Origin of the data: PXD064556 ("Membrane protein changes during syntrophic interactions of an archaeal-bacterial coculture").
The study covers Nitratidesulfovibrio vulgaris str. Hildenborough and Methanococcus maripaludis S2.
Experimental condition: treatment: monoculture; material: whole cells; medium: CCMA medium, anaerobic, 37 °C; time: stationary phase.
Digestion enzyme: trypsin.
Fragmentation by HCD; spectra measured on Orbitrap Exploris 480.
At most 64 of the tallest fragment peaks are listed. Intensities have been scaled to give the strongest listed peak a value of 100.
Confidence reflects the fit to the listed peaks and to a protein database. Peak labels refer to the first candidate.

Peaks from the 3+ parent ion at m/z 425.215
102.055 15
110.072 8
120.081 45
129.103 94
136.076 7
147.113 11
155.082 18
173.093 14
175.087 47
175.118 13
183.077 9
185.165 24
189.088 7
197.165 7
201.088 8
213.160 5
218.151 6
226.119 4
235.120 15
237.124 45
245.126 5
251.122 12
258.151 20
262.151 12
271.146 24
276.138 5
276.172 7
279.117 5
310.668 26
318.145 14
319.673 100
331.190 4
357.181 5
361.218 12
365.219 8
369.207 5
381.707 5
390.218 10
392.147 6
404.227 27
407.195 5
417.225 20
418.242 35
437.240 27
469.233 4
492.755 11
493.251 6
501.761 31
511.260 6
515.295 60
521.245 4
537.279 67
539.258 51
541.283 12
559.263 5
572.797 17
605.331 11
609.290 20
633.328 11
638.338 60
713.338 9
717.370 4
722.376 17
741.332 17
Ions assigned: {"175.118": "y1", "262.151": "y2", "361.218": "y3", "418.242": "y4", "515.295": "y5", "258.151": "y5++", "717.370": "y6", "437.240": "y7++", "501.761": "y8++", "537.279": "y9++", "572.797": "y10++", "201.088": "b2", "245.126": "y2-NH3", "492.755": "y8-H2O++", "493.251": "y8-NH3++", "183.077": "b2-H2O", "539.258": "b5-H2O", "741.332": "b6-H2O", "102.055": "a1", "173.093": "a2", "559.263": "AERW(+15.99) internal"}
Candidate sequences:
#1 EAAERW(+15.99)PGVSR (confidence 0.90)
PTMs: oxidation on W6; Elemental formula: C54H84N18O18; Calculated monoisotopic mass: 1272.6211 Da; Explained intensity: 36%; Source protein: Large ribosomal subunit protein uL14 (rpl14, Q6LXE3); Protein's organism: Methanococcus maripaludis; Neutral mass: 1272.623 Da